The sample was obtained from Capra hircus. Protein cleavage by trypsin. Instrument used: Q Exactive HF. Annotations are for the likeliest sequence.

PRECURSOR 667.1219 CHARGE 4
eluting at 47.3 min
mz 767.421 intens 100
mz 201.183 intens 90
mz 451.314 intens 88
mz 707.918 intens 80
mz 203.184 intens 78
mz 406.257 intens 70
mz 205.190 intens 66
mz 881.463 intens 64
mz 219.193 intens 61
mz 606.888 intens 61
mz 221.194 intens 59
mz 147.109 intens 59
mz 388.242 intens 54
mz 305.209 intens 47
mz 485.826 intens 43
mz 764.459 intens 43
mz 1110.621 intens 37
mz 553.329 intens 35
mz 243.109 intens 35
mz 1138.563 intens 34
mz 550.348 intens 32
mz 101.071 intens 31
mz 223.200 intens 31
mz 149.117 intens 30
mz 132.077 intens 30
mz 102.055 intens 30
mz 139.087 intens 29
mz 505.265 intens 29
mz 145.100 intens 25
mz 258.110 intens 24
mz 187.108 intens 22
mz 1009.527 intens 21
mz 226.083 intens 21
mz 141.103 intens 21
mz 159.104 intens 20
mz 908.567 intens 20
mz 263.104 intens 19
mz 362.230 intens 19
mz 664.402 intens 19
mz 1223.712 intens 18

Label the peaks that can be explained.
immonium Q = 101.071, immonium E = 102.055, internal-NQ = 243.109, internal-QE = 258.110, internal-FD = 263.104, tag ion = 305.209, b(1) = 406.257, y(1) = 451.314, y(3)^2+ = 485.826, y(4)^2+ = 550.348, b(2) = 553.329, y(5)^2+ = 606.888, y(6)^2+ = 664.402, y(7)^2+ = 707.918, y(8)^2+ = 764.459, b(4) = 767.421, b(5) = 881.463, b(6) = 1009.527, b(7) = 1138.563

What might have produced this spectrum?
[iTRAQ8plex]-TFDVNQEISDLESK[iTRAQ8plex]K[iTRAQ8plex] (prob. 0.99)

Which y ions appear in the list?
y1, y3, y4, y5, y6, y7 and y8.

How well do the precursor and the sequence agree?
We calculate m/z 667.1257, so the error is -5.8 ppm.